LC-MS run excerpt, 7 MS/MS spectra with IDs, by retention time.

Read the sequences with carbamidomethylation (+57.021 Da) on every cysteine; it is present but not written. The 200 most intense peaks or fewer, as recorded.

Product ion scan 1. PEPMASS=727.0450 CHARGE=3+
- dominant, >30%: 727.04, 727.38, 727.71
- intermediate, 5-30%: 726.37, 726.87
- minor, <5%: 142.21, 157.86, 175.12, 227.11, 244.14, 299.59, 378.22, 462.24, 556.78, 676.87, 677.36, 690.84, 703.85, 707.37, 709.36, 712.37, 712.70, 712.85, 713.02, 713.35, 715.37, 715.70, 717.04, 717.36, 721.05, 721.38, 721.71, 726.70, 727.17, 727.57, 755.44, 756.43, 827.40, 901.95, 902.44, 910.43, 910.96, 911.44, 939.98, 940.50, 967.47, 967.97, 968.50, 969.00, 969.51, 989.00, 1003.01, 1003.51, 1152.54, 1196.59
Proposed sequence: SRGPSQVDREGPGTPPTTLAR, 90%
Modifications: none
Calculated monoisotopic mass: 2178.1141 Da
Neutral mass: 2178.113 Da
Peaks accounted for:
mz,ion
175.12,y1+
227.11,b2-NH3+
244.14,b2+
378.22,y7++
556.78,b10++
676.87,y13++
677.36,y13++ 13C
712.37,b7+
712.85,b14++
713.35,b14++ 13C
721.05,p-H2O+++
721.38,p-H2O+++ 13C
721.71,p-H2O+++ 13C2
727.04,p+++
727.38,p+++ 13C
727.71,p+++ 13C2
755.44,y7+
827.40,b8+
902.44,b18-NH3++
939.98,y18++
968.50,y19++
969.00,y19++ 13C
969.51,y19++ 13C2
1003.01,b20++
1003.51,b20++ 13C
1152.54,b11-NH3+

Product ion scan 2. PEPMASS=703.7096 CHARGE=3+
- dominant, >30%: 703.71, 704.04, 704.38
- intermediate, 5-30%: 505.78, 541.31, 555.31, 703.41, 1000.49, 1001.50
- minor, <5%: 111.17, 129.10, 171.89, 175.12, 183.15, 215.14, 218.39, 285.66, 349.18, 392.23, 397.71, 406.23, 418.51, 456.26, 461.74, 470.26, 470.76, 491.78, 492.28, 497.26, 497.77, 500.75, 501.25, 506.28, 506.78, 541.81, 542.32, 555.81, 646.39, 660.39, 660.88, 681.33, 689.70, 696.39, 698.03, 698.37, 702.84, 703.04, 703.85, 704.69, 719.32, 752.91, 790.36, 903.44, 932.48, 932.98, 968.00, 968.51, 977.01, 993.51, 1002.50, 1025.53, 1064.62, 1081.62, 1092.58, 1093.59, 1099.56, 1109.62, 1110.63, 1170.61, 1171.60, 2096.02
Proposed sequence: RRQEQIQAVPIANCQAAR, 99%
Modifications: only the fixed ones
Calculated monoisotopic mass: 2108.1021 Da
Neutral mass: 2108.107 Da
Peaks accounted for:
mz,ion
175.12,y1+
285.66,b4++
397.71,b6-NH3++
406.23,b6++
461.74,b7-NH3++
470.26,b7++
470.76,b7++ 13C
497.26,b8-NH3++
497.77,b8-NH3++ 13C
500.75,y9++
501.25,y9++ 13C
505.78,b8++
506.28,b8++ 13C
506.78,b8++ 13C2
555.31,b9++
555.81,b9++ 13C
660.39,b11++
681.33,b5-NH3+
698.03,p-NH3+++
698.37,p-NH3+++ 13C
703.71,p+++
704.04,p+++ 13C
704.38,p+++ 13C2
719.32,y6+
752.91,b13++
790.36,y7+
903.44,y8+
932.48,b16++
932.98,b16++ 13C
968.00,b17++
968.51,y17-NH3++
977.01,y17++
993.51,b8-NH3+
1000.49,y9+
1001.50,y9+ 13C
1002.50,y9+ 13C2
1081.62,a9+
1092.58,b9-NH3+
1093.59,b9-NH3+ 13C
1099.56,y10+
1109.62,b9+
1110.63,b9+ 13C
1170.61,y11+
1171.60,y11+ 13C

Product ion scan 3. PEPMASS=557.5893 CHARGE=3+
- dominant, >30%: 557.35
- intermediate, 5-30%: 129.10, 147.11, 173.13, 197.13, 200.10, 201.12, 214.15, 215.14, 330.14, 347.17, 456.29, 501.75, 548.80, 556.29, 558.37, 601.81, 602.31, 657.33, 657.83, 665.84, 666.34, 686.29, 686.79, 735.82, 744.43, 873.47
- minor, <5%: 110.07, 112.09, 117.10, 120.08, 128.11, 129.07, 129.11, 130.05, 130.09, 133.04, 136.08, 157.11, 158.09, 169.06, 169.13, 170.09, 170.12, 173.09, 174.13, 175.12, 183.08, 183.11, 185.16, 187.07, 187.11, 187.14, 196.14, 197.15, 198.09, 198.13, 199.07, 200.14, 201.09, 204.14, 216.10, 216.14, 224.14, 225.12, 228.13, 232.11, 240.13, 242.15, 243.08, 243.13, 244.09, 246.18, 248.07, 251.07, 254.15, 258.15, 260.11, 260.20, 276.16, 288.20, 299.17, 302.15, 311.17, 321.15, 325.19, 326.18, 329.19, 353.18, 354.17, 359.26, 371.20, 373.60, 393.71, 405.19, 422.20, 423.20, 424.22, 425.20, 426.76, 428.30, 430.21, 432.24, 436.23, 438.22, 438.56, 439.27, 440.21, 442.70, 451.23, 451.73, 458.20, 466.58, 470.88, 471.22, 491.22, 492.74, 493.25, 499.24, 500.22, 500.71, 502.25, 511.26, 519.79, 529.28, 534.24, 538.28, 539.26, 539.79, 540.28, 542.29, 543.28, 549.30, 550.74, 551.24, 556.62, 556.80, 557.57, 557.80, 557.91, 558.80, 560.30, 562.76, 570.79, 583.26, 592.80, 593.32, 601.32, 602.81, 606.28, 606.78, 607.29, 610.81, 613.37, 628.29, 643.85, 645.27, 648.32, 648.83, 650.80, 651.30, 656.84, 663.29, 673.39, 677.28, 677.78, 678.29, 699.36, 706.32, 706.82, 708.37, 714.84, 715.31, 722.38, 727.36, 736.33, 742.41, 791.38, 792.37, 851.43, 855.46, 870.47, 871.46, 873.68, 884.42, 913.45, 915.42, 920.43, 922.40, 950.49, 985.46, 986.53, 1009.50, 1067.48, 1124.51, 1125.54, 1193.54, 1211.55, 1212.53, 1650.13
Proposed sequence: SLVCSGFEKEEEEK, 99%
Modifications: only the fixed ones
Calculated monoisotopic mass: 1669.7505 Da
Neutral mass: 1669.746 Da
Peaks accounted for:
mz,ion
120.08,imm(F)
129.10,y1-H2O+
130.09,y1-NH3+
133.04,imm(C(cam))
147.11,y1+
173.13,a2+
174.13,a2+ 13C
183.11,b2-H2O+
201.12,b2+
258.15,y2-H2O+
276.16,y2+
534.24,y4+
562.76,y9++
606.28,y10++
606.78,y10++ 13C
645.27,y5-H2O+
663.29,y5+
677.28,y11-H2O++
677.78,y11-H2O++ 13C
678.29,y11-H2O++ 13C2
686.29,y11++
686.79,y11++ 13C
735.82,y12++
736.33,y12++ 13C
791.38,y6+
792.37,y13++
920.43,y7+
1067.48,y8+
1124.51,y9+
1193.54,y10-H2O+
1211.55,y10+

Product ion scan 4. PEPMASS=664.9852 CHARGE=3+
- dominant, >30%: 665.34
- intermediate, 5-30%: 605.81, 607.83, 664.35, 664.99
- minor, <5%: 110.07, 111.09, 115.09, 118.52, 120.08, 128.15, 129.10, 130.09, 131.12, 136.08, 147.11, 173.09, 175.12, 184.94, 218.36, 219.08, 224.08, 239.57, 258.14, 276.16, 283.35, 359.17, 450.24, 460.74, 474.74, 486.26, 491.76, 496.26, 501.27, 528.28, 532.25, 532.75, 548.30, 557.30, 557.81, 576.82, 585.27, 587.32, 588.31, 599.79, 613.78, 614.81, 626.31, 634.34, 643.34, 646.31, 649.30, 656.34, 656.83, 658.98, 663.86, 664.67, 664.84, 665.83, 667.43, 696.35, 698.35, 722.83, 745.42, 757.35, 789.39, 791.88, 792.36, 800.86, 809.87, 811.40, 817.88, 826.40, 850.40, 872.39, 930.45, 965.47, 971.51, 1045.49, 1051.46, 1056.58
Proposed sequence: IYRYQSHDYAFSSVEK, 99%
Modifications: none
Calculated monoisotopic mass: 1991.9377 Da
Neutral mass: 1991.934 Da
Peaks accounted for:
mz,ion
110.07,imm(H)
120.08,imm(F)
129.10,y1-H2O+
130.09,y1-NH3+
136.08,imm(Y)
147.11,y1+
258.14,y2-H2O+
276.16,y2+
474.74,b7++
532.25,b8++
532.75,b8++ 13C
613.78,b9++
649.30,b10++
658.98,p-H2O+++
696.35,y6+
722.83,b11++
757.35,b12-H2O++
800.86,b13-H2O++
809.87,b13++
811.40,b6+
850.40,b14-H2O++
930.45,y8+
1045.49,y9+

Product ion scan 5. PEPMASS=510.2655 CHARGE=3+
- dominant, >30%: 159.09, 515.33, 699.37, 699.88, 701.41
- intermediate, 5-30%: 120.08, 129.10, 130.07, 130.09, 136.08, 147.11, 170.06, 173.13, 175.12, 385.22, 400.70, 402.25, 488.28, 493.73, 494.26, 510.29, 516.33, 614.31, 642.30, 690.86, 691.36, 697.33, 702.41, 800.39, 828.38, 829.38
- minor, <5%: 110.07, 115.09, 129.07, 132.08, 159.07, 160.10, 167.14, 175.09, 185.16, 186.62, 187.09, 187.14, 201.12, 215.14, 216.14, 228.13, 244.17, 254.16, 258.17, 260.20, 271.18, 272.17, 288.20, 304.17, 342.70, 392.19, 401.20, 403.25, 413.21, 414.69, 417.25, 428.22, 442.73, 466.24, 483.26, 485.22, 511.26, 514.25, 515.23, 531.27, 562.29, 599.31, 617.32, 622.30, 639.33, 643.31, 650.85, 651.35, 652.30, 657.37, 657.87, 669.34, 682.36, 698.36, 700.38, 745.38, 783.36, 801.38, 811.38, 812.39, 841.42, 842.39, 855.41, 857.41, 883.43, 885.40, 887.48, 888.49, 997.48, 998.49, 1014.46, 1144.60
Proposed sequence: MPREQWWLNLR, 99%
Modifications: none
Calculated monoisotopic mass: 1527.7769 Da
Neutral mass: 1527.775 Da
Peaks accounted for:
mz,ion
159.09,imm(W)
160.10,imm(W) 13C
175.12,y1+
228.13,LN internal
254.16,PR internal
271.18,y2-NH3+
288.20,y2+
342.70,y5-NH3++
385.22,y3-NH3+
402.25,y3+
403.25,y3+ 13C
414.69,b6++
511.26,PREQ internal
514.25,b4+
515.33,y4+
516.33,y4+ 13C
614.31,a5+
642.30,b5+
643.31,b5+ 13C
650.85,y9++
651.35,y9++ 13C
690.86,y10-NH3++
691.36,y10-NH3++ 13C
699.37,y10++
699.88,y10++ 13C
700.38,y10++ 13C2
701.41,y5+
702.41,y5+ 13C
800.39,a6+
801.38,a6+ 13C
828.38,b6+
829.38,b6+ 13C
887.48,y6+
888.49,y6+ 13C
1014.46,b7+
1144.60,y8+

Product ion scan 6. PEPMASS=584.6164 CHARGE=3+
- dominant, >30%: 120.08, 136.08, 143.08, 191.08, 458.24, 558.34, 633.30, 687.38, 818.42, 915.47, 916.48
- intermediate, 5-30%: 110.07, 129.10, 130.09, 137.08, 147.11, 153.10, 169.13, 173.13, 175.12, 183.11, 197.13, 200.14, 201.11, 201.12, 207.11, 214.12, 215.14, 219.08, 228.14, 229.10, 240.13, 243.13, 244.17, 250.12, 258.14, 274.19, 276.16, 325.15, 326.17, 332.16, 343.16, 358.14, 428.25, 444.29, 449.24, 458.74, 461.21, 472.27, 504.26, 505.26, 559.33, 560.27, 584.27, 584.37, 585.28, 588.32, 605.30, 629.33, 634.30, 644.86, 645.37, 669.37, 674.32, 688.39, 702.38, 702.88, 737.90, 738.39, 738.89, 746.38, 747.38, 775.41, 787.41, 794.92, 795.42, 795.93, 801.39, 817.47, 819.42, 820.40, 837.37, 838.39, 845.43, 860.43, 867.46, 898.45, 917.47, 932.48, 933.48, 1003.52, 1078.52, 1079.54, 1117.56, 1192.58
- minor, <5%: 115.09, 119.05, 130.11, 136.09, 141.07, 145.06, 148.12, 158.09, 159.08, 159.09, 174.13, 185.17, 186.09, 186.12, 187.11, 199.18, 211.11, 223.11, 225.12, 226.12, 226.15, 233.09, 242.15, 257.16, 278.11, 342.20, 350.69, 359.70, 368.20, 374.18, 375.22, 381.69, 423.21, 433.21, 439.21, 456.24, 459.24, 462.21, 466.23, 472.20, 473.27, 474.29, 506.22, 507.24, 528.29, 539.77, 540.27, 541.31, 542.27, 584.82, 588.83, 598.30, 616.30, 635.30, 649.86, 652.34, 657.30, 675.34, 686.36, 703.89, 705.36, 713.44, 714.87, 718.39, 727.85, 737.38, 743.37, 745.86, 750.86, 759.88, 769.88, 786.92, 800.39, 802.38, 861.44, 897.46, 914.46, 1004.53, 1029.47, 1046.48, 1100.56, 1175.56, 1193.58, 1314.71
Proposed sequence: SMLEVNYPMENGIVR, 99%
Modifications: none
Calculated monoisotopic mass: 1750.8382 Da
Neutral mass: 1750.827 Da
Peaks accounted for:
mz,ion
136.08,imm(Y)
137.08,imm(Y) 13C
158.09,y1-NH3+
175.12,y1+
186.12,VN-CO internal
191.08,a2+
214.12,VN internal
215.14,LE-CO internal
219.08,b2+
225.12,LE-H2O internal
243.13,LE internal
250.12,NY-CO internal
257.16,y2-NH3+
274.19,y2+
278.11,NY internal
325.15,EVN-H2O internal
332.16,b3+
343.16,EVN internal
358.14,PME internal
374.18,MLE internal
433.21,a4+
444.29,y4+
449.24,y8-H2O++
456.24,LEVN internal
458.24,y8++
458.74,y8++ 13C
459.24,y8++ 13C2
461.21,b4+
462.21,b4+ 13C
539.77,y9++
540.27,y9++ 13C
541.31,y5-NH3+
542.27,b5-H2O+
558.34,y5+
560.27,b5+
657.30,b6-NH3+
669.37,y6-H2O+
674.32,b6+
687.38,y6+
801.39,y7-NH3+
818.42,y7+
819.42,y7+ 13C
837.37,b7+
897.46,y8-H2O+
898.45,y8-NH3+
915.47,y8+
916.48,y8+ 13C
917.47,y8+ 13C2
1078.52,y9+
1175.56,y10-NH3+
1192.58,y10+
1193.58,y10+ 13C
Probable second peptide in the scan: ARFEELNADLFRGTLEPVEK, charge 4, m/z 584.31; its peaks: y1+ 147.11, y2+ 276.16, b3+ 375.22, y4+ 472.27, b4+ 504.26, b5+ 633.30, b6+ 746.38, b7+ 860.43, b9+ 1046.48

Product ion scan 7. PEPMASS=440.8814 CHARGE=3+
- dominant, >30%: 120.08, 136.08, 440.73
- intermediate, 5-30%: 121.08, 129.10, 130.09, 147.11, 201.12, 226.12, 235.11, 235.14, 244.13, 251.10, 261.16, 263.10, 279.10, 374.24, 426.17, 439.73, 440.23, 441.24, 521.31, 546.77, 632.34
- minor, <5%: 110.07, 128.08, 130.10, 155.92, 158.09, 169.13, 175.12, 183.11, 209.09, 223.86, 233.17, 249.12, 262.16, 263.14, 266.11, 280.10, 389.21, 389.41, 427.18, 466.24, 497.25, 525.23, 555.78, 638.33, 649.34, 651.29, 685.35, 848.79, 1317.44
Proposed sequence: FDYVM[+15.9949]QFLNK, 99%
Modifications: oxidation on M5
Calculated monoisotopic mass: 1319.6220 Da
Neutral mass: 1319.622 Da
Peaks accounted for:
mz,ion
120.08,imm(F)
121.08,imm(F) 13C
129.10,y1-H2O+
130.09,y1-NH3+
130.10,y1-H2O+ 13C
136.08,imm(Y)
147.11,y1+
235.11,a2+
235.14,YV-CO internal
244.13,y2-NH3+
251.10,DY-CO internal
261.16,y2+
262.16,y2+ 13C
263.10,b2+
263.14,YV internal
279.10,DY internal
280.10,DY internal 13C
374.24,y3+
426.17,b3+
521.31,y4+
525.23,b4+
632.34,y5-NH3+

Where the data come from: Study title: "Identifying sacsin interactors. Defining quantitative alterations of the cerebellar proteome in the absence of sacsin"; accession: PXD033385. Species in the dataset: Homo sapiens and Mus musculus. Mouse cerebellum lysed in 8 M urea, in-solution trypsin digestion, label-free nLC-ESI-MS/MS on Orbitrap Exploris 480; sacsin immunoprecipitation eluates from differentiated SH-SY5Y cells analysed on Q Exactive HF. Sample details: strain: C57BL/6; material: cerebellum; genotype: wild type; extract: whole tissue lysate (8 M urea); method: Orbitrap Exploris 480. The digest was prepared with trypsin. Fragment ions were generated by HCD.